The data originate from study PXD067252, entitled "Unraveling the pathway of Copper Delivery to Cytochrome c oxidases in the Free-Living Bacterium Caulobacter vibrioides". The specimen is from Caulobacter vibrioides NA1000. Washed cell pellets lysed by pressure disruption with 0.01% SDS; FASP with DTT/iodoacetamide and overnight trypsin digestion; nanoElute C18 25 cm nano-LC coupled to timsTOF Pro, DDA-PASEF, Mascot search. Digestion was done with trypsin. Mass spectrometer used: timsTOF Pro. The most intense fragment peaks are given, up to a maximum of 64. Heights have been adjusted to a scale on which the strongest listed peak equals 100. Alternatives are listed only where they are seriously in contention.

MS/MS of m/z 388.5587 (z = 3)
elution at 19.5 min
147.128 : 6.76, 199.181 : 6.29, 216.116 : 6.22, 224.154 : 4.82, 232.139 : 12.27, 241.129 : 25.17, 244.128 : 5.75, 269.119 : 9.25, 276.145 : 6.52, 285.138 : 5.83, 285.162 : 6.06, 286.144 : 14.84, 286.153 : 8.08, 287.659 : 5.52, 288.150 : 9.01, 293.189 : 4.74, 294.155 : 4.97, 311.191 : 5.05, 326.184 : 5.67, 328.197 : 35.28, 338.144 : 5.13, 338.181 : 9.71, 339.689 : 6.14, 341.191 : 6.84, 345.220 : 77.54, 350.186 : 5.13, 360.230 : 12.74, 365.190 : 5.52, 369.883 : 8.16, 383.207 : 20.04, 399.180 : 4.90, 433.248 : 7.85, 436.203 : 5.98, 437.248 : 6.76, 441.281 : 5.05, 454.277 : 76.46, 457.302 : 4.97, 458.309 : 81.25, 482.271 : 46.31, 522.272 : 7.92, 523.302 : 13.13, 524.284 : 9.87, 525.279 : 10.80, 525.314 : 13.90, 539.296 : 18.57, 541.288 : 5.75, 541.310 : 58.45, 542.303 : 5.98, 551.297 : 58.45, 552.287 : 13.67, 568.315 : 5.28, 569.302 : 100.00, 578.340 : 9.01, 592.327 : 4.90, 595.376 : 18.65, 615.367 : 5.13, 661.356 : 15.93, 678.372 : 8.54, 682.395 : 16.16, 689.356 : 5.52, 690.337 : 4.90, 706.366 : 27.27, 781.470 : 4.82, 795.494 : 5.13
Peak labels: 232.139 y2 | 286.153 b2 | 328.197 y3-17 | 338.181 internal SHI | 345.220 y3 | 365.190 b3-18 | 383.207 b3 | 437.248 internal VSHI | 441.281 y4-17 | 454.277 a4 | 458.309 y4 | 482.271 b4 | 541.310 a5 | 551.297 b5-18 | 552.287 b5-17 | 569.302 b5 | 578.340 y5-17 | 595.376 y5 | 678.372 a6 | 682.395 y6 | 706.366 b6 | 781.470 y7
Call: REPVSHIIGR (confidence 0.99)
Formula: C50H86N18O14; Calculated monoisotopic mass: 1162.6571 Da; Mass error: -2.4 ppm; Share of listed intensity explained: 68%; Backbone bonds with an ion: 7 of 9; Species: Caulobacter vibrioides